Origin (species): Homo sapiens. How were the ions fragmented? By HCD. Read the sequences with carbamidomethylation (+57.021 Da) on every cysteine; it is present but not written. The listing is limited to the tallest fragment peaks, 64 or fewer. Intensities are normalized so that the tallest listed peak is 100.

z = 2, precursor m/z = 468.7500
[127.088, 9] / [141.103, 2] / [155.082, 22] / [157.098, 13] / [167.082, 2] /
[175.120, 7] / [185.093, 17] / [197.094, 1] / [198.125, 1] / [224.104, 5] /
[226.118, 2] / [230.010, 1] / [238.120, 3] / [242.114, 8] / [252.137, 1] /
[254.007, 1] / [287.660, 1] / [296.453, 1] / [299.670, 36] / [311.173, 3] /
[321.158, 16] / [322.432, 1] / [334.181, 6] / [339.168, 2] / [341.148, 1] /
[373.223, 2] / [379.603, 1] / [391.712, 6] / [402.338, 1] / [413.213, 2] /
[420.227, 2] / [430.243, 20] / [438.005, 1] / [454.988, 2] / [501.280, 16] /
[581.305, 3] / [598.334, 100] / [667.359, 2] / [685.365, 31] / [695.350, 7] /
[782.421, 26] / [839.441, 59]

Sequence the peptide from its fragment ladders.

The precursor ion (m/z 468.7500, charge 2+) has a neutral mass of 935.485 Da.

y ladder from the C-terminus, baseline water + proton = 19.018:
y1 175.120: +156.102 = R
y3 373.223: +198.103 = a gap that may be P + T (this step gives no order)
y4 430.243: +57.020 = G
y5 501.280: +71.037 = A
y6 598.334: +97.054 = P
y7 685.365: +87.031 = S
y8 782.421: +97.056 = P
y9 839.441: +57.020 = G
From the last y ion to the intact peptide (MH+): 97.05 = P

b ladder, starting at 1.007 for a proton, read from the N-terminus:
b2 155.082: +154.075 = a gap that may be G + P (this step gives no order)
b3 252.137: +97.055 = P
b4 339.168: +87.031 = S

Reading, N- to C-terminus: PGPSPAG{198.103}R (unresolved stretches are given as masses).

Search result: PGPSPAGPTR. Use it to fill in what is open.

198.103 = PT (calculated 198.100)
Total: 935.482 Da calculated, 935.485 Da from the precursor.

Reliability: secure, 99%
Peak assignments:
127.088: a2
155.082: b2
157.098: int. PS-CO
167.082: int. PS-H2O
175.120: y1
185.093: int. PS
224.104: int. GPS-H2O
226.118: int. PAG
242.114: int. GPS
252.137: b3
299.670: y6²⁺
311.173: a4
321.158: b4-H2O
334.181: y7-H2O²⁺
339.168: b4
373.223: y3
391.712: y8²⁺
413.213: y4-NH3
420.227: y9²⁺
430.243: y4
501.280: y5
581.305: y6-NH3
598.334: y6
667.359: y7-H2O
685.365: y7
782.421: y8
839.441: y9